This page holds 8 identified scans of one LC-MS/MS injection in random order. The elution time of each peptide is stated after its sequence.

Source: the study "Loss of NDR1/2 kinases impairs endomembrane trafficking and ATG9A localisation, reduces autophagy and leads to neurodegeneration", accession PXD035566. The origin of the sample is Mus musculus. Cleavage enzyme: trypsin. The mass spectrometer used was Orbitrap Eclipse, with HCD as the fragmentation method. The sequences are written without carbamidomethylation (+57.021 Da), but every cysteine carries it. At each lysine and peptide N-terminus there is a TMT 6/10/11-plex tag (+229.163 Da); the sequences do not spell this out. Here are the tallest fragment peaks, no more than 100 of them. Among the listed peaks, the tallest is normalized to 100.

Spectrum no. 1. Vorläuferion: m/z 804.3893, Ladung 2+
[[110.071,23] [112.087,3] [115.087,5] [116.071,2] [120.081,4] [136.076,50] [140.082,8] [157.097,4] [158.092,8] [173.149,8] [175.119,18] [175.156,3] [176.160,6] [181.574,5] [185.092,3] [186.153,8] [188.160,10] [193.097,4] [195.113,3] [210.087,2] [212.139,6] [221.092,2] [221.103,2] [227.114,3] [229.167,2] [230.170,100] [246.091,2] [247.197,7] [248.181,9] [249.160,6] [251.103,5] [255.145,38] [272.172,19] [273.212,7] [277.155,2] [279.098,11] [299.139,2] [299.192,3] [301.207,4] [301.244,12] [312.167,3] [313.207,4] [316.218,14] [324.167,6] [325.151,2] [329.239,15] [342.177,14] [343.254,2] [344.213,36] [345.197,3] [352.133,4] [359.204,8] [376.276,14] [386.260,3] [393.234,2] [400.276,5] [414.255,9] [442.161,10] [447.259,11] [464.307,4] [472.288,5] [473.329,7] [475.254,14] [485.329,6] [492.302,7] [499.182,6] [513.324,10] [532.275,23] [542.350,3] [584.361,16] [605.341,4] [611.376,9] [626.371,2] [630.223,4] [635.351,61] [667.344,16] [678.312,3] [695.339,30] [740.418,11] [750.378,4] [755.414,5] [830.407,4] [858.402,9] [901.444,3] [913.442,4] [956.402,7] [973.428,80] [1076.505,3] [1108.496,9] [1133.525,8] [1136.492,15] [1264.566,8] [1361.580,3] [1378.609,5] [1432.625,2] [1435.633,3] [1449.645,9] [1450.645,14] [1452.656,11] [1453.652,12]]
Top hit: NMGYYDYISPR 0.99
Annotated peaks: tag ion 230.170; b(6) 973.428; y(5) 635.351; imm. Y 136.076; y(2)-NH3 255.145; b(1) 344.213; b(4) 695.339; b(3) 532.275; y(2) 272.172; y(1) 175.119; a(4) 667.344; b(7) 1136.492; a(1) 316.218; y(3)-NH3 342.177; b(2) 475.254; a(2) 447.259; int YD 279.098; int YYD 442.161; a(7) 1108.496; b(5) 858.402; y(3) 359.204; y(1)-NH3 158.092; y(9) 1133.525; y(10) 1264.566; b(6)-NH3 956.402; int GYYD 499.182; int YI-CO 249.160; int YD-CO 251.103; y(4) 472.288; int MGY 352.133; y(6) 750.378; a(5) 830.407; int SP-CO 157.097; y(7) 913.442; int GY-CO 193.097; int SP 185.092; y(8) 1076.505; imm. R-NH3 112.087; b(4)-NH3 678.312; int GY 221.092; int YI 277.155
tR = 86.8 min

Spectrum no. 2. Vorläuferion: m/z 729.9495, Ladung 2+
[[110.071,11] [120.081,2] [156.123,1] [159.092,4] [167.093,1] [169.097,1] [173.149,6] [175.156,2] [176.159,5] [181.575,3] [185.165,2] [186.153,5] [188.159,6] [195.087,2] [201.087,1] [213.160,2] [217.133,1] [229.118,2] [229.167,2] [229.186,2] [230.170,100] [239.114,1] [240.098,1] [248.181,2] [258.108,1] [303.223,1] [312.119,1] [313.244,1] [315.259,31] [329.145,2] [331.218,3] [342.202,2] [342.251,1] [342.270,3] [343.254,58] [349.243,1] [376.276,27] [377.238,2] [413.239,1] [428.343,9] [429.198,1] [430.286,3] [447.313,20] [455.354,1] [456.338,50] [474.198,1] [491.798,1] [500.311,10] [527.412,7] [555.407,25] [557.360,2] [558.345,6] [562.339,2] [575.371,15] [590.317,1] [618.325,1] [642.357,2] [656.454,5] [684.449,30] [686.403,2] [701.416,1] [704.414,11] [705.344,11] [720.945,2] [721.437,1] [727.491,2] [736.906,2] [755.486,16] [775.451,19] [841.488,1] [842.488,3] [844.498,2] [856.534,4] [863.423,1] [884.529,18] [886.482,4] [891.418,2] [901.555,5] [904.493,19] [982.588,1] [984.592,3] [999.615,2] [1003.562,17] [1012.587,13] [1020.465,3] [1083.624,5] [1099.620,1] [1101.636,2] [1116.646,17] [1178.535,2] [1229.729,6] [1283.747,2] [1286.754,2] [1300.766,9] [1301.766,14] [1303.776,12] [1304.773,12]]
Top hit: LLVEAEQAK 0.99
Annotated peaks: tag ion 230.170; b(1) 343.254; b(2) 456.338; a(1) 315.259; b(4) 684.449; y(1) 376.276; b(3) 555.407; y(2) 447.313; y(6) 904.493; y(5) 775.451; b(6) 884.529; y(8) 1116.646; y(7) 1003.562; b(5) 755.486; y(3) 575.371; b(7) 1012.587; y(4) 704.414; a(2) 428.343; a(3) 527.412; y(3)-NH3 558.345; b(8) 1083.624; a(4) 656.454; a(6) 856.534; y(6)-H2O 886.482; a(7) 984.592; y(2)-NH3 430.286; int LV-CO 185.165; y(4)-H2O 686.403; precursor-H2O 2+ 720.945; int LV 213.160; int AEQ 329.145; int VE 229.118; a(5) 727.491; int LVE 342.202; y(3)-H2O 557.360; int EA 201.087; int LVEA 413.239; int EQ-H2O 240.098; int VEAE 429.198; precursor-NH3 2+ 721.437; int EQ 258.108; y(8)-NH3 1099.620
tR = 83.9 min

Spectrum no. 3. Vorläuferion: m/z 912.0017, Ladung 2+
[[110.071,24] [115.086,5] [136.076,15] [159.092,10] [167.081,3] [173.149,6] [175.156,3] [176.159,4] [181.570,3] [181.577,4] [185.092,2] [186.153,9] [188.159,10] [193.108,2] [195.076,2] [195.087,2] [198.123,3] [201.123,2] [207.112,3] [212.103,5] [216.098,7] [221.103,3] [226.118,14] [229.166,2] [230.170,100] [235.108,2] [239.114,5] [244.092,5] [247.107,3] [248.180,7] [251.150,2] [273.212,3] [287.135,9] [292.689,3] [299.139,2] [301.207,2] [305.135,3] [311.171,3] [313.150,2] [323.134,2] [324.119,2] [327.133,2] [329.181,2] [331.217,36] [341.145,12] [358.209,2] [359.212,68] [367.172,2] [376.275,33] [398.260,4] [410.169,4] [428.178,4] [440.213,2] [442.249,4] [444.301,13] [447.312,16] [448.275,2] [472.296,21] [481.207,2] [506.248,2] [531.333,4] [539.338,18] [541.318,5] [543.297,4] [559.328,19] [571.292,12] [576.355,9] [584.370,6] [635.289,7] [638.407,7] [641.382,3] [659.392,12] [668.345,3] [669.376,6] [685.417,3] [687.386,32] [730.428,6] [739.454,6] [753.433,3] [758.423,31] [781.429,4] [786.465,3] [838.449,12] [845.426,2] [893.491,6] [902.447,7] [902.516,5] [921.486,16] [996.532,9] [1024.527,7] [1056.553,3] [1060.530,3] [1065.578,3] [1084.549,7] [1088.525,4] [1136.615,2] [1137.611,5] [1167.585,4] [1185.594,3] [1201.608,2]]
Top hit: EISQAYYTVYK 0.99
Annotated peaks: tag ion 230.170; b(1) 359.212; a(1) 331.217; y(1) 376.275; b(4) 687.386; b(5) 758.423; b(2) 472.296; b(3) 559.328; y(2) 539.338; b(6) 921.486; imm. Y 136.076; a(2) 444.301; a(4) 659.392; int SQA 287.135; b(7) 1084.549; int SQ 216.098; y(3) 638.407; b(4)-H2O 669.376; a(5) 730.428; a(6) 893.491; y(4) 739.454; b(3)-H2O 541.318; y(5) 902.516; int YYT 428.178; int YYT-H2O 410.169; a(3) 531.333; b(8)-H2O 1167.585; b(8) 1185.594; a(7) 1056.553; int ISQ-H2O 311.171; y(6) 1065.578; int AY-CO 207.112; int IS 201.123; y(7) 1136.615; int AY 235.108; int YY-CO 299.139; int YY 327.133; int ISQ 329.181
tR = 91.3 min

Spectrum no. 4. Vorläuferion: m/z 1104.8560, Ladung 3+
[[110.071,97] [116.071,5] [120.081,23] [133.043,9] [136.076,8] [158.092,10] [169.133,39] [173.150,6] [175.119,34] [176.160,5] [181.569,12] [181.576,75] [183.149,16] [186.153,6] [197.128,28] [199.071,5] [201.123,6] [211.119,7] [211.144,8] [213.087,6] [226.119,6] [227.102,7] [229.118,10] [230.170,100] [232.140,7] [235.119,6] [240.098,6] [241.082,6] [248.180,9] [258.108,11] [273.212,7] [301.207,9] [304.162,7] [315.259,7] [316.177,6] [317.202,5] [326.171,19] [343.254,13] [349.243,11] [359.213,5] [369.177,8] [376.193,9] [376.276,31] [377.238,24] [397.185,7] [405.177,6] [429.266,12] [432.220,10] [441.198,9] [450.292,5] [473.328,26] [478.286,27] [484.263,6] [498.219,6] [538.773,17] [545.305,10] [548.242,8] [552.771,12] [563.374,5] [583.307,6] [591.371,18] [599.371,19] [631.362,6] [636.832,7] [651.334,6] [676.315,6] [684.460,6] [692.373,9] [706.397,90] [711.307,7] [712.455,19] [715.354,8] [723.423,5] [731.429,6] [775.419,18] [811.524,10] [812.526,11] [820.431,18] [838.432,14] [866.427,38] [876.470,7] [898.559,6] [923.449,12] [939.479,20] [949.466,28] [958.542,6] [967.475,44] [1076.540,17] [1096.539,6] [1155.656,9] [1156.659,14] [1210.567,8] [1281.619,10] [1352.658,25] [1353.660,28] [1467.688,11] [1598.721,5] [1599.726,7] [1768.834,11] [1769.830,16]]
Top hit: FTLDCTHPVEDGIMDAANFEQFLQER 0.99
Annotated peaks: tag ion 230.170; imm. H 110.071; b(4) 706.397; b(6) 967.475; int PV-CO 169.133; b(5) 866.427; y(1) 175.119; y(11) iso1 1353.660; y(7) 949.466; int PV 197.128; b(2) 478.286; y(11) 1352.658; b(1) 377.238; imm. F 120.081; a(6) 939.479; int PVE 326.171; y(6) 820.431; b(3) 591.371; y(15) iso1 1769.830; a(5) 838.432; b(7) 2+ 552.771; y(12) 1467.688; a(1) 349.243; int EQ 258.108; y(15) 1768.834; y(1)-NH3 158.092; y(4) 545.305; y(3) 432.220; int LD 229.118; y(10) 1281.619; int PVED 441.198; y(5) 692.373; imm. C(cam) 133.043; b(10) 2+ 715.354; y(2) 304.162; y(13) iso1 1599.726; y(8) 1096.539; int HP 235.119; int EQ-H2O 240.098; int FEQ 405.177; int LD-CO 201.123; int PVEDG 498.219; y(13) 1598.721; a(3) 563.374; a(2) 450.292
Looks chimeric with: AQLGIVSQEPILFDCSIAENIAYGDNSR (3+), giving y(3) 376.193; b(2) 429.266; y(5) 548.242; b(4) 599.371; y(6) 711.307; b(5) 712.455; b(6) 811.524; b(7) 898.559; b(9) 1155.656
tR = 155.0 min

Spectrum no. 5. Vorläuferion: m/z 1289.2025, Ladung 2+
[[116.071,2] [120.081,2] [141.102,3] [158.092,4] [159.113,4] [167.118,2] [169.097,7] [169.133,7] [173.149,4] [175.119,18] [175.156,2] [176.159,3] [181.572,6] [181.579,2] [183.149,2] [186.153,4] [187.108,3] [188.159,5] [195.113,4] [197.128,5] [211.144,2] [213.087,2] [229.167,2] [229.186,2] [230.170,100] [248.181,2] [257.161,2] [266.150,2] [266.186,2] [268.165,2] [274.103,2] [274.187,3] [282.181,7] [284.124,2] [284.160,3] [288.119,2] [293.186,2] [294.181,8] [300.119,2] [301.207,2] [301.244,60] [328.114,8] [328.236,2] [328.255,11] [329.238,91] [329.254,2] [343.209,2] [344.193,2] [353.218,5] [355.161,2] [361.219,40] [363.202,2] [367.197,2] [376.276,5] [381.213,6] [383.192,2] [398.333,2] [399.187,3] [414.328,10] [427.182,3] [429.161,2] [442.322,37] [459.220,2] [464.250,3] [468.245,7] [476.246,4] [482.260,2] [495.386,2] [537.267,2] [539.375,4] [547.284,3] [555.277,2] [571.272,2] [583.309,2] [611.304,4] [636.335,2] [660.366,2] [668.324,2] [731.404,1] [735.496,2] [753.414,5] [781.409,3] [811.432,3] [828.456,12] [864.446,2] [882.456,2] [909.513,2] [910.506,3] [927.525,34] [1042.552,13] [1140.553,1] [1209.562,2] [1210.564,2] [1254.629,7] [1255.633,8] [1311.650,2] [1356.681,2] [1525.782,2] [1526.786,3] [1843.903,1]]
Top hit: VLPPVSTEGLTPDDVPALADSVR 0.99
Annotated peaks: tag ion 230.170; b(1) 329.238; a(1) 301.244; y(3) 361.219; b(2) 442.322; y(9) 927.525; y(1) 175.119; y(10) 1042.552; y(8) 828.456; a(2) 414.328; int PPV 294.181; y(12) iso1 1255.633; int PDD 328.114; int PA 169.097; int PALAD 468.245; int PAL 282.181; int PV-CO 169.133; y(12) 1254.629; int PPVS 381.213; int PALA 353.218; int PV 197.128; int VS-CO 159.113; y(4) 476.246; int PPVSTE 611.304; b(3) 539.375; y(1)-NH3 158.092; int PP 195.113; int PA-CO 141.102; y(15) iso1 1526.786; int VS 187.108; int PDDV 427.182; y(8)-NH3 811.432; y(5) 547.284; y(2) 274.187; int PVS 284.160; y(9)-NH3 910.506; int PPVST 482.260; int TPDD 429.161; y(4)-NH3 459.220; y(9)-H2O 909.513; int LP-CO 183.149; y(6) 660.366; y(3)-NH3 344.193; y(15) 1525.782; int PVS-H2O 266.150; int PD 213.087; int DVPA 383.192; y(2)-NH3 257.161; int LP 211.144; int VPA 268.165; b(5) 735.496; int PVSTEG 571.272; int PALADS 555.277; int TEG 288.119; int PP-CO 167.118; int ADS 274.103; y(3)-H2O 343.209; y(7) 731.404; y(11)-NH3 1140.553
tR = 139.8 min

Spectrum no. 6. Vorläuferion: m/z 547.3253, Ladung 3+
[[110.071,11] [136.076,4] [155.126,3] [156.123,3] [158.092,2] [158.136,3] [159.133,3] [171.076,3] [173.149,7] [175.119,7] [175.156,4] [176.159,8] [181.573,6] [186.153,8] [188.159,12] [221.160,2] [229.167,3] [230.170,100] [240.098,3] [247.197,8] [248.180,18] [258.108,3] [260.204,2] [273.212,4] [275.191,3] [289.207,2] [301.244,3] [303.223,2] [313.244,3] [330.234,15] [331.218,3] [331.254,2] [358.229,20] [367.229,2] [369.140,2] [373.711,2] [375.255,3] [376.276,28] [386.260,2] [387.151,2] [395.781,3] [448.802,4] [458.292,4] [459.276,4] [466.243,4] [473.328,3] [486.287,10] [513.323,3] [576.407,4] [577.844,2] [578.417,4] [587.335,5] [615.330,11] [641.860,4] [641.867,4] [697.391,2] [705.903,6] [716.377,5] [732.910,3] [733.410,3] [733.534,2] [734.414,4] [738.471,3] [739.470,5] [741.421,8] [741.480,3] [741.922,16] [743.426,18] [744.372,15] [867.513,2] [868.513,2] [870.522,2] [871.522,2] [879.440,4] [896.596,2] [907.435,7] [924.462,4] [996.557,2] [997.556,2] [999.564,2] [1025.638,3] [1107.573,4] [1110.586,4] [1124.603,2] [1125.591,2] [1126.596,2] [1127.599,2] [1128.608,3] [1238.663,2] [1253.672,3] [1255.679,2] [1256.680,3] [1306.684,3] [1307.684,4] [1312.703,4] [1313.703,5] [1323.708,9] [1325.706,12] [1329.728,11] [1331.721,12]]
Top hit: QQEEYKK 0.99
Annotated peaks: tag ion 230.170; y(1) 376.276; b(1) 358.229; b(4) 744.372; a(1) 330.234; b(3) 615.330; b(2) 486.287; b(5) 907.435; a(4) 716.377; a(3) 587.335; imm. Y 136.076; y(3) 2+ 448.802; y(6) 2+ 641.867; a(2) 458.292; a(5) 879.440; y(4) 2+ 513.323; y(4) 1025.638; y(3) 896.596; int QEE-H2O 369.140; y(5) 2+ 577.844; y(2) 733.534; int QEE 387.151
tR = 31.7 min

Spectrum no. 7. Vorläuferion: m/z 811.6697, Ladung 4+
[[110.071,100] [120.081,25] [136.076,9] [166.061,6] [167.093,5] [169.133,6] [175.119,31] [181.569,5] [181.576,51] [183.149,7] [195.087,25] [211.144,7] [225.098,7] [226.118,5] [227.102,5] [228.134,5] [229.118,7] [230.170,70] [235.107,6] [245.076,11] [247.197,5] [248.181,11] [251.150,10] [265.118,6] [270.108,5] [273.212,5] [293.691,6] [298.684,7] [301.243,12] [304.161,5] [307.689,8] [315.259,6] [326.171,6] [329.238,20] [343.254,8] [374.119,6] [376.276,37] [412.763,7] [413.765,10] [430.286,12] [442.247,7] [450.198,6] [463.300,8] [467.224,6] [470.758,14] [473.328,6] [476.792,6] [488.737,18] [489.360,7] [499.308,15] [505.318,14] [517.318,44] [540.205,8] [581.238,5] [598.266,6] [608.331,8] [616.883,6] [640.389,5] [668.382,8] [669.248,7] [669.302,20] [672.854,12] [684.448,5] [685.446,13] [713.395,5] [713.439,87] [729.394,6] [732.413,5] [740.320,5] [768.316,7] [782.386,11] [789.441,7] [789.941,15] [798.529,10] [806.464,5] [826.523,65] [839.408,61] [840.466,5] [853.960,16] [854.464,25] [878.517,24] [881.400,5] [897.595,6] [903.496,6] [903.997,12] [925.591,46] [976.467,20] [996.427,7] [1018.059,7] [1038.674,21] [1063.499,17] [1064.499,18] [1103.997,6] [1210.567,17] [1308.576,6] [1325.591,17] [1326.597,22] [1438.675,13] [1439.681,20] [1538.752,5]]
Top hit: VTSPVLVIHGTEDEVIDFSHGLAMYER 0.99
Annotated peaks: imm. H 110.071; b(5) 713.439; tag ion 230.170; b(6) 826.523; y(7) 839.408; b(7) 925.591; b(3) 517.318; y(1) 175.119; b(14) 2+ iso1 854.464; imm. F 120.081; int HG 195.087; y(11) iso1 1326.597; b(8) 1038.674; y(5) 669.302; b(1) 329.238; y(8) 976.467; y(12) iso1 1439.681; y(9) iso1 1064.499; y(8) 2+ 488.737; y(10) 1210.567; y(11) 1325.591; y(9) 1063.499; b(14) 2+ 853.960; b(3)-H2O 499.308; a(5) 685.446; y(12) 1438.675; b(15) 2+ iso1 903.997; b(2) 430.286; a(1) 301.243; int ED 245.076; y(6) 782.386; int IH 251.150; a(6) 798.529; imm. Y 136.076; int LVIH 463.300; b(13) 2+ 789.441; int SH 225.098; int EV 229.118; b(15) 2+ 903.496; y(3) 467.224; int EDE 374.119; b(10) 2+ 616.883; a(7) 897.595; y(11)-NH3 1308.576; y(3)-NH3 450.198; int FS 235.107; y(4) 598.266; y(2) 304.161; y(4)-NH3 581.238; int HG-CO 167.093
tR = 147.8 min

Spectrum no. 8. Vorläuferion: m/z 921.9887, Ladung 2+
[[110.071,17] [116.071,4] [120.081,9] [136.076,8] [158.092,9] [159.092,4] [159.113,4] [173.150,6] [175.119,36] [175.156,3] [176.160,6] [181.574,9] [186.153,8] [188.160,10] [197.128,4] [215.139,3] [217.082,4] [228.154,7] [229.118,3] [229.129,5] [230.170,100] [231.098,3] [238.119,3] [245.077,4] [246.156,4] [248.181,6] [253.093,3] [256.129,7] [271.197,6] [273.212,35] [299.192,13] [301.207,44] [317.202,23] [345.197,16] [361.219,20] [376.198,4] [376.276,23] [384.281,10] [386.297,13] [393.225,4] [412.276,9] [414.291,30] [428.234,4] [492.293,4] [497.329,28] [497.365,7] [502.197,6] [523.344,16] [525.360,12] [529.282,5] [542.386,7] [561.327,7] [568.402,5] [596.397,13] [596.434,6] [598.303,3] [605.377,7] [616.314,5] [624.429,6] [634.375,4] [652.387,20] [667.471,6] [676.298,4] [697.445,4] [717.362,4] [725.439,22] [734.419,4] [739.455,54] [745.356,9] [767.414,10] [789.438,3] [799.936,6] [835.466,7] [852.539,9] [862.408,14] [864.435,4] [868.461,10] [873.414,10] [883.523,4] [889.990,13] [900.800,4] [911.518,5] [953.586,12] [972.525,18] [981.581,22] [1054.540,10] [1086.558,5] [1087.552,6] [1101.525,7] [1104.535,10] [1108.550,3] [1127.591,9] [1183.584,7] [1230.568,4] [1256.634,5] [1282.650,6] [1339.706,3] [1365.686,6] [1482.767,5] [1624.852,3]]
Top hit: ALM[+15.9949]VEWTDEFK 0.99
Annotated peaks: tag ion 230.170; b(1) 301.207; a(1) 273.212; b(2) 414.291; b(3)-CH4SO 497.329; y(1) 376.276; b(5)-CH4SO 725.439; y(3) 652.387; y(2) 523.344; a(2) 386.297; precursor-CH4SO 2+ 889.990; b(4)-CH4SO 596.397; y(6) 1054.540; y(5) 868.461; y(4) 767.414; b(8)-CH4SO 1127.591; imm. F 120.081; y(7) 1183.584; b(3) 561.327; y(9)-CH4SO 1365.686; y(8) 1282.650; b(9)-CH4SO 1256.634; b(6)-CH4SO 911.518; y(3)-H2O 634.375; imm. W 159.092; b(5) 789.438
tR = 119.3 min